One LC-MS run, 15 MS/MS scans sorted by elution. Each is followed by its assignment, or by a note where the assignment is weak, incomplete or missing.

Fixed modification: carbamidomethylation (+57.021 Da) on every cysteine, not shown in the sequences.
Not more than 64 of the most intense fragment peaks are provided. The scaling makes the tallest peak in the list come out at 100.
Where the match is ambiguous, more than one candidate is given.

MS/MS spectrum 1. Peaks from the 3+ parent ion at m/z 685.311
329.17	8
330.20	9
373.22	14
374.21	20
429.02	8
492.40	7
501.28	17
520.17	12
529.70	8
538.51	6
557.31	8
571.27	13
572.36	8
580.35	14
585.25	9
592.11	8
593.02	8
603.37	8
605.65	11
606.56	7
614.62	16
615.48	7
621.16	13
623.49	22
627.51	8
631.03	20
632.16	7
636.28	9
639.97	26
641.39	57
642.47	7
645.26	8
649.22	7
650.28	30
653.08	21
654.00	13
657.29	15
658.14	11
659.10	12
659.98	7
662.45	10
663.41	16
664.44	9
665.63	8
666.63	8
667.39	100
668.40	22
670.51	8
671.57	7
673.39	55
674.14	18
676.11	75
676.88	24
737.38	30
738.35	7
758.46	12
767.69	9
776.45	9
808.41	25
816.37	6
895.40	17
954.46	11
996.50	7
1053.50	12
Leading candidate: ASQHHGASPGAGTSAGCPFEK
Confidence in the match: 0.90
Theoretical neutral mass: 2052.9072 Da | Backbone bonds with an ion: 8 of 20
Assigned peaks:
b11-H2O++: 492.40
b11++: 501.28
y4: 520.17
b12++: 529.70
b13++: 580.35
y13++: 639.97
y5-NH3: 663.41
y6: 737.38
y6 iso1: 738.35
b8-H2O: 758.46
b8: 776.45
y7: 808.41
y8: 895.40
b20++: 954.46
y9: 996.50
y10: 1053.50

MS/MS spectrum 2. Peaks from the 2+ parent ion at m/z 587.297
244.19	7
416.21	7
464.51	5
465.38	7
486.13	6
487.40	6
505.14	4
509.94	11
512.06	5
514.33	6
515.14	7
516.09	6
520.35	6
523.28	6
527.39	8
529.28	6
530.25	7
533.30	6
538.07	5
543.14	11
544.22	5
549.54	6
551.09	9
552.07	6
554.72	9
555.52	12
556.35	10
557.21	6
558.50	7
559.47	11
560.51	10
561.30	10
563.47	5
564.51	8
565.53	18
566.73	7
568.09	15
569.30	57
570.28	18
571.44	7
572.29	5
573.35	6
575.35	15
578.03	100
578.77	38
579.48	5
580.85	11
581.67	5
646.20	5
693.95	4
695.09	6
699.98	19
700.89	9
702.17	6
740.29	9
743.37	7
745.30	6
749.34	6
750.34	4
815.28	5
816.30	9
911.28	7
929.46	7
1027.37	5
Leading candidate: not identified

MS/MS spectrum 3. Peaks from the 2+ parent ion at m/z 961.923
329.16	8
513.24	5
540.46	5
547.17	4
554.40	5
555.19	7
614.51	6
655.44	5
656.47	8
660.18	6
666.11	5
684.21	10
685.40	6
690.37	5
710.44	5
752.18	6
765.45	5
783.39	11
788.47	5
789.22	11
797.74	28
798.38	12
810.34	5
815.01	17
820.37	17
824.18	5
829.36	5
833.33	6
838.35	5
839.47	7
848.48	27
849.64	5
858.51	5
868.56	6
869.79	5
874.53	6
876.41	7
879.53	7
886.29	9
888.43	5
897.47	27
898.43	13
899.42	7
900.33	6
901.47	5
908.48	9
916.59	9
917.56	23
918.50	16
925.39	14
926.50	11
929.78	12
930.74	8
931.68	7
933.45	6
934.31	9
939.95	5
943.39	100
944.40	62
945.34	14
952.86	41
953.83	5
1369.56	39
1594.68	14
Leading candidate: VQTPQPGTNDENEHVEE
Confidence in the match: 0.90
Theoretical neutral mass: 1921.8290 Da | Backbone bonds with an ion: 4 of 16
Assigned peaks:
b3: 329.16
y4: 513.24
b5: 554.40
b7-H2O: 690.37
y14++: 797.74
y15++: 848.48
p-H2O++: 952.86
y12: 1369.56
y14: 1594.68

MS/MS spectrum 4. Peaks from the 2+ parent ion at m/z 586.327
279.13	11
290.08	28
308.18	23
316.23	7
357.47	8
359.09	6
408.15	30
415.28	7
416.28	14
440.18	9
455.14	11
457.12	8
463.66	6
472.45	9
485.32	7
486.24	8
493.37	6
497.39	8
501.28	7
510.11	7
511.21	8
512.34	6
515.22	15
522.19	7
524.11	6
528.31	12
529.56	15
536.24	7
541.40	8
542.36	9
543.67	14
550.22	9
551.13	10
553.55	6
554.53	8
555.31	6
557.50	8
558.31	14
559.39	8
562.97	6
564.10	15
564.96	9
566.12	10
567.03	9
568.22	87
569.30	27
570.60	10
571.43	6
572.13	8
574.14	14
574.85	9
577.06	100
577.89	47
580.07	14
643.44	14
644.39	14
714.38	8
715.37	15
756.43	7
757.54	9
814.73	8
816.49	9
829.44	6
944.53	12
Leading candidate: LNQTAEVLQR
Confidence in the match: 0.99
Theoretical neutral mass: 1170.6357 Da | Backbone bonds with an ion: 6 of 9
Assigned peaks:
y3: 416.28
b4-NH3: 440.18
b4: 457.12
y4-H2O: 497.39
b5-NH3: 511.21
y4: 515.22
b5: 528.31
p-H2O++: 577.06
y5: 644.39
y6: 715.37
b7: 756.43
y7: 816.49
y8: 944.53

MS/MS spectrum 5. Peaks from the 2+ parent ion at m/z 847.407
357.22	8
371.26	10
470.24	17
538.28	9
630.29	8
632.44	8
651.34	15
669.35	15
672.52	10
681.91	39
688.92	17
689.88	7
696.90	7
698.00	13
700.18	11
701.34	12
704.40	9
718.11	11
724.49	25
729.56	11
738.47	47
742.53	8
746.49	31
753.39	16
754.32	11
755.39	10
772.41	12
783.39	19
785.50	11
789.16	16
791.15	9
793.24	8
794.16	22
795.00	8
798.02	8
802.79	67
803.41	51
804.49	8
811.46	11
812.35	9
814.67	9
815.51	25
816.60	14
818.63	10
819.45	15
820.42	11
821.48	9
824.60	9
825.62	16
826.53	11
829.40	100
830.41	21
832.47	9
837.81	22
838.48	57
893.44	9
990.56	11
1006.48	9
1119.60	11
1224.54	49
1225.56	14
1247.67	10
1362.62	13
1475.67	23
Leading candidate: AIDAVPHGTQEQDIEA
Confidence in the match: 0.99
Theoretical neutral mass: 1692.7955 Da | Backbone bonds with an ion: 8 of 15
Assigned peaks:
b4: 371.26
b5: 470.24
b13++: 681.91
y13++: 698.00
b7 or y6: 704.40
b14++: 738.47
y14-H2O++: 746.49
b15++ or y15-H2O++: 802.79
y7: 832.47
p-H2O++: 838.48
b10 or y9: 990.56
b11: 1119.60
y11: 1224.54
y11 iso1: 1225.56
b12: 1247.67
b13: 1362.62
b14: 1475.67

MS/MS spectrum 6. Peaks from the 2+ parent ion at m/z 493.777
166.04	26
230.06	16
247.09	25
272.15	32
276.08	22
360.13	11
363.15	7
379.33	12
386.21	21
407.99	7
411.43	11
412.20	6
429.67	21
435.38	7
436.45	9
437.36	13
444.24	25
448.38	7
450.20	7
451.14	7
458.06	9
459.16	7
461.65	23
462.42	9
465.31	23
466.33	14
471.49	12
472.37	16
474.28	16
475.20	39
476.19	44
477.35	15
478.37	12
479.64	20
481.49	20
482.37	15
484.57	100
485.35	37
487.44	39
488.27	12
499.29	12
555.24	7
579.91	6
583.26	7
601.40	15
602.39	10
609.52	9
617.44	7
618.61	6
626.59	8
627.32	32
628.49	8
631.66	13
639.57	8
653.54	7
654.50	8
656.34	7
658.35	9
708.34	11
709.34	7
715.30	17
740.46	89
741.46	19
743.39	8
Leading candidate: VM(+15.99)LQLNPR
Confidence in the match: 0.99
Theoretical neutral mass: 985.5379 Da | Backbone bonds with an ion: 6 of 7
Assigned peaks:
b2: 247.09
y2: 272.15
b3: 360.13
y3: 386.21
y7++: 444.24
p-H2O++: 484.57
y4: 499.29
b5-H2O: 583.26
b5: 601.40
y5: 627.32
y5 iso1: 628.49
b6: 715.30
y6: 740.46
y6 iso1: 741.46

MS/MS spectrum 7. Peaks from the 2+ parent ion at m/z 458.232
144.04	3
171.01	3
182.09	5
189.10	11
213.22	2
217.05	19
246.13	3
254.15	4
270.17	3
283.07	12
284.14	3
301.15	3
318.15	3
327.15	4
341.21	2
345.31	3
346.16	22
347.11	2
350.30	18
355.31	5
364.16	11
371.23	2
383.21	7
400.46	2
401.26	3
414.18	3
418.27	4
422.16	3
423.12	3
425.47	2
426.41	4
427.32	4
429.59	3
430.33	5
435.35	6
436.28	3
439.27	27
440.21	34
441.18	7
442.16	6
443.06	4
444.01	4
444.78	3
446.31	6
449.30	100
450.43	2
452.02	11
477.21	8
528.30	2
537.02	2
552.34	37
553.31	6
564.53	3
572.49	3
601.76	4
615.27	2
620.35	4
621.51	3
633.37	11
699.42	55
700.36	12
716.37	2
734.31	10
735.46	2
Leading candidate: DTFLRTY
Confidence in the match: 0.99
Theoretical neutral mass: 914.4498 Da | Backbone bonds with an ion: 5 of 6
Assigned peaks:
y1: 182.09
a2: 189.10
b2: 217.05
y2: 283.07
b3-H2O: 346.16
y5++: 350.30
b3: 364.16
y3-NH3: 422.16
y3: 439.27
p-H2O++: 449.30
b4: 477.21
y4: 552.34
y4 iso1: 553.31
b5-H2O: 615.27
b5: 633.37
y5: 699.42
y5 iso1: 700.36
b6-H2O: 716.37
b6: 734.31
b6 iso1: 735.46

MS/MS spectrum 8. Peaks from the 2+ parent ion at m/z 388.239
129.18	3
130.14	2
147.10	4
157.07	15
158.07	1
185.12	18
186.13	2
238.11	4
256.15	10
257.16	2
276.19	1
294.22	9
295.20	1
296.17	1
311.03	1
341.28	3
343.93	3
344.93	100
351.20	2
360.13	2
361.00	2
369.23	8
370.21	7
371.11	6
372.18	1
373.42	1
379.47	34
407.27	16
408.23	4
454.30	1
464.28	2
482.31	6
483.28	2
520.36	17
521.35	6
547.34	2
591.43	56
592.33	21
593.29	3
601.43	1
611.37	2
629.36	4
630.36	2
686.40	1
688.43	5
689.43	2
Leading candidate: SPALLFK
Confidence in the match: 0.99
Theoretical neutral mass: 774.4640 Da | Backbone bonds with an ion: 6 of 6
Assigned peaks:
y1-H2O: 129.18
y1: 147.10
a2: 157.07
b2: 185.12
b3-H2O: 238.11
b3: 256.15
y2: 294.22
a4: 341.28
y6++: 344.93
b4: 369.23
p-H2O++: 379.47
y3: 407.27
y3 iso1: 408.23
b5: 482.31
b5 iso1: 483.28
y4: 520.36
y4 iso1: 521.35
y5: 591.43
y5 iso1: 592.33
b6: 629.36
y6: 688.43
y6 iso1: 689.43

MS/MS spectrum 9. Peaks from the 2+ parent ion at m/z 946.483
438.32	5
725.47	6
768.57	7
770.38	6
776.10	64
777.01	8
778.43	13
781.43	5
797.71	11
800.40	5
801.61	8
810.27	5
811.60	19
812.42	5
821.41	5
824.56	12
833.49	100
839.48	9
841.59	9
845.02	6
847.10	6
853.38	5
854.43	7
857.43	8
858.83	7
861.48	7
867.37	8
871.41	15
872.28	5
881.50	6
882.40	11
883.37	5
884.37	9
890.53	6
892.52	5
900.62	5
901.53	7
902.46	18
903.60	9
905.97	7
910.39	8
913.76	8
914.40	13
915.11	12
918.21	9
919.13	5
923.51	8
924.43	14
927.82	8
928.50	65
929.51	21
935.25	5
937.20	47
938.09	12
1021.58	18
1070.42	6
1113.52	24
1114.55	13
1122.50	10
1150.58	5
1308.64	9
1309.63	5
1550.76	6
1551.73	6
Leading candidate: PSGVPCGDIKRENGIHR
Confidence in the match: 0.90
Theoretical neutral mass: 1890.9483 Da | Backbone bonds with an ion: 6 of 16
Assigned peaks:
b5: 438.32
y6: 725.47
b8: 770.38
y13++: 776.10
y15++: 854.43
y7: 881.50
p-H2O++: 937.20
y9: 1122.50
b11-NH3: 1150.58

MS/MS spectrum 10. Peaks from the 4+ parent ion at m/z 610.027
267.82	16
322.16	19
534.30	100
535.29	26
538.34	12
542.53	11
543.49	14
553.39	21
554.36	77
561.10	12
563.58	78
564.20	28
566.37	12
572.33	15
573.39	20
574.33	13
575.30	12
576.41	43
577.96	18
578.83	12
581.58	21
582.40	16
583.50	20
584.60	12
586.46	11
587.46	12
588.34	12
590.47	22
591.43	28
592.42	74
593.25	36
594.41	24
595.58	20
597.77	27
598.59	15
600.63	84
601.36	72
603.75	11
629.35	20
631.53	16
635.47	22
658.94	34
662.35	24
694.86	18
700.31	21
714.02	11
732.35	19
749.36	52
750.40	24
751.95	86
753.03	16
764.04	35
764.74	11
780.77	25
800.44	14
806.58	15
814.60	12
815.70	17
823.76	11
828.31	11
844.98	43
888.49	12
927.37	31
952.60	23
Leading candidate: HGLSGSCEVKTCWWSQPDFR
Confidence in the match: 0.90
Theoretical neutral mass: 2436.0739 Da | Backbone bonds with an ion: 8 of 19
Assigned peaks:
y4++: 267.82
y2: 322.16
y4: 534.30
y4 iso1: 535.29
b12++: 658.94
y5: 662.35
y6-NH3: 732.35
y6: 749.36
y6 iso1: 750.40
b13++: 751.95
b8: 828.31
b14++: 844.98
b15++: 888.49
b9: 927.37
b16++: 952.60

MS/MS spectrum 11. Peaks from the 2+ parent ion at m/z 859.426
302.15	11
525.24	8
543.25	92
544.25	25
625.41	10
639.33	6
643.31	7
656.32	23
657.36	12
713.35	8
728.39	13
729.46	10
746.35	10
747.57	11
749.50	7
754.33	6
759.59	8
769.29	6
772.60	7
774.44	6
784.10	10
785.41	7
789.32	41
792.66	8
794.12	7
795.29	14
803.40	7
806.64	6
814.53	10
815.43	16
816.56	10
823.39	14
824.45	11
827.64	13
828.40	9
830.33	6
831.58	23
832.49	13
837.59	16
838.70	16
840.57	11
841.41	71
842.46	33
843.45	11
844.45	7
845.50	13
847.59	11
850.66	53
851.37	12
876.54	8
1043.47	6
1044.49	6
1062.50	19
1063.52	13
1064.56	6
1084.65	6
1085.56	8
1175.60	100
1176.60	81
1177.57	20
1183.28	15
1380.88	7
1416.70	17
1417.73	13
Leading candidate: GHGPVWIESVLPGSPAD
Confidence in the match: 0.90
Theoretical neutral mass: 1716.8471 Da | Backbone bonds with an ion: 5 of 16
Assigned peaks:
y3: 302.15
y6-H2O: 525.24
y6: 543.25
y6 iso1: 544.25
y7-NH3: 639.33
y7: 656.32
y7 iso1: 657.36
y9: 842.46
y9 iso1: 843.45
p-H2O++: 850.66
b8: 876.54
b10-H2O: 1044.49
b10: 1062.50
b10 iso1: 1063.52
y11: 1084.65
b11: 1175.60
b11 iso1: 1176.60
b14: 1416.70
b14 iso1: 1417.73

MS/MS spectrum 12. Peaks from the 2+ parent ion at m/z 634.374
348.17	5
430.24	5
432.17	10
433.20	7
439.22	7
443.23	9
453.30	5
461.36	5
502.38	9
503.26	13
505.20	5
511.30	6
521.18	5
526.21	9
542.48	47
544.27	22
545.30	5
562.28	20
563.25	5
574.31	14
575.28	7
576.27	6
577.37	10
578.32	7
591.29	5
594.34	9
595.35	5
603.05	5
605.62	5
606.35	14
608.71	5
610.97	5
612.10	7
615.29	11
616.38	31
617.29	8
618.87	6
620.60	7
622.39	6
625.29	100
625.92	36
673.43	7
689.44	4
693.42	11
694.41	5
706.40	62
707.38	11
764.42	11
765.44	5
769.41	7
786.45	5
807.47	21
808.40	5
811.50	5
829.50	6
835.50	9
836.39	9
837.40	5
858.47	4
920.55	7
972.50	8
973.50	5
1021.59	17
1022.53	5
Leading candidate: VFTLTPGLAVHL
Confidence in the match: 0.90
Theoretical neutral mass: 1266.7336 Da | Backbone bonds with an ion: 5 of 11
Assigned peaks:
b3: 348.17
y4: 439.22
b4-H2O: 443.23
b4: 461.36
y10-H2O++: 502.38
b5-H2O: 544.27
b5-H2O iso1: 545.30
b5: 562.28
b5 iso1: 563.25
p-H2O++: 625.29
y7: 706.40
y7 iso1: 707.38
y8: 807.47
y8 iso1: 808.40
b8-H2O: 811.50
b8: 829.50
y9: 920.55
y10: 1021.59
y10 iso1: 1022.53

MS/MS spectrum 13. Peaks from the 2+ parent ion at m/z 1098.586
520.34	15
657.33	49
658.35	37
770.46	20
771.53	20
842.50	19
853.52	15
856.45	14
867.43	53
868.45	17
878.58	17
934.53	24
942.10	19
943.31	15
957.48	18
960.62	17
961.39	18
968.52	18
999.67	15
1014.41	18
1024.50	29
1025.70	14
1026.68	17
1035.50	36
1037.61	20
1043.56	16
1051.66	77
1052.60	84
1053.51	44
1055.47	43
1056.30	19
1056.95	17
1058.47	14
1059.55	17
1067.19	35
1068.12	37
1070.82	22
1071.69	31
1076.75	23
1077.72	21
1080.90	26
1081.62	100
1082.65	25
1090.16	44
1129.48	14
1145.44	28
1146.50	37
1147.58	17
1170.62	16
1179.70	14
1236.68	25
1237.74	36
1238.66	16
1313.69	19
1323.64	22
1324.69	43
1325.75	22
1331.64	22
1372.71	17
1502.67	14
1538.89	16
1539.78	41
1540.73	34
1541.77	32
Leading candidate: YFYLASQSGQPLAIYYLAK
Confidence in the match: 0.90
Theoretical neutral mass: 2195.1303 Da | Backbone bonds with an ion: 7 of 18
Assigned peaks:
y5: 657.33
y6: 770.46
b7-NH3: 856.45
y9: 1051.66
b10: 1145.44
y10: 1179.70
y11: 1236.68
y12: 1323.64
y14: 1538.89
b14: 1539.78
b14 iso1: 1540.73

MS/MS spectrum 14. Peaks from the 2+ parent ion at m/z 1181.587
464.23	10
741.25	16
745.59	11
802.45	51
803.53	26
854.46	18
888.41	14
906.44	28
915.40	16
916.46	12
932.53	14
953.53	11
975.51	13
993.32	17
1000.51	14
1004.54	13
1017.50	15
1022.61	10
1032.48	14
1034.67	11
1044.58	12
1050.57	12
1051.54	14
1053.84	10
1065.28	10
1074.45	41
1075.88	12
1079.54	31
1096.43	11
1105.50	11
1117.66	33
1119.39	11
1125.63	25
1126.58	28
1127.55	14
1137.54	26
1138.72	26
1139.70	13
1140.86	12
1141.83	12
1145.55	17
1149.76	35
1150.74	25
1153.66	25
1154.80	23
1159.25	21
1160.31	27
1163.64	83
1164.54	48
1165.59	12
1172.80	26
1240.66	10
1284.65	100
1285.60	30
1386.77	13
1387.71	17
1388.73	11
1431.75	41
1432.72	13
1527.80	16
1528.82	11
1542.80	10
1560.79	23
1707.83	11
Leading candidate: QSFWQSAGETN(+0.98)PLIGSLIQER
Confidence in the match: 0.85
Theoretical neutral mass: 2361.1601 Da | Backbone bonds with an ion: 9 of 20
Assigned peaks:
y6: 745.59
y7: 802.45
y7 iso1: 803.53
y8: 915.40
y8 iso1: 916.46
a9: 993.32
y18++: 1000.51
b9-NH3: 1004.54
y19++: 1074.45
b10-NH3: 1105.50
y20++: 1117.66
y10: 1125.63
p-H2O++: 1172.80
y11: 1240.66
y14: 1527.80
y14 iso1: 1528.82
b14-H2O: 1542.80
b14: 1560.79

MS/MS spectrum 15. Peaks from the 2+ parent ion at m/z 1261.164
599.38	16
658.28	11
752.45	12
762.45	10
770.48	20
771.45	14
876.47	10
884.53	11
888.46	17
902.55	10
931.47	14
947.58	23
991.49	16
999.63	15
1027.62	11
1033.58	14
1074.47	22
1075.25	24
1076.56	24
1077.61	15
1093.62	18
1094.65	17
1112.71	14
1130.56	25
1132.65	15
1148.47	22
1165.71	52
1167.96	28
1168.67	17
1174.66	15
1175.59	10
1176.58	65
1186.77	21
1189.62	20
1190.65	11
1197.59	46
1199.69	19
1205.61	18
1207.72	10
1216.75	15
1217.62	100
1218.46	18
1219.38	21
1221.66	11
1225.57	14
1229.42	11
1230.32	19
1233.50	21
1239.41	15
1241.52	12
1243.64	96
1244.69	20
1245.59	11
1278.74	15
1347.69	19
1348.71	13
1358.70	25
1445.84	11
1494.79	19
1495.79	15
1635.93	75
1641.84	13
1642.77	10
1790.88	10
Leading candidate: PGIELLQEFFSALEANYPEILK
Confidence in the match: 0.90
Theoretical neutral mass: 2520.3152 Da | Backbone bonds with an ion: 9 of 21
Assigned peaks:
y5: 599.38
y6: 762.45
y7: 876.47
y8: 947.58
a9: 999.63
b9: 1027.62
y9: 1076.56
y9 iso1: 1077.61
b10: 1174.66
b10 iso1: 1175.59
y10: 1189.62
y10 iso1: 1190.65
b11-H2O or y11-NH3: 1243.64
y12: 1347.69
y12 iso1: 1348.71
b13: 1445.84
y13: 1494.79
y13 iso1: 1495.79
y14: 1641.84
y14 iso1: 1642.77

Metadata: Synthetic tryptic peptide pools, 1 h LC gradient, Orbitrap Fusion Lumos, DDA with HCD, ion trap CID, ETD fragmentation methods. Experimental condition: run type: standard; material: synthetic tryptic peptide pool. Method used for fragmentation: CID. Fragment m/z values are accurate only to about 0.5. Sample: chemically synthesised peptides.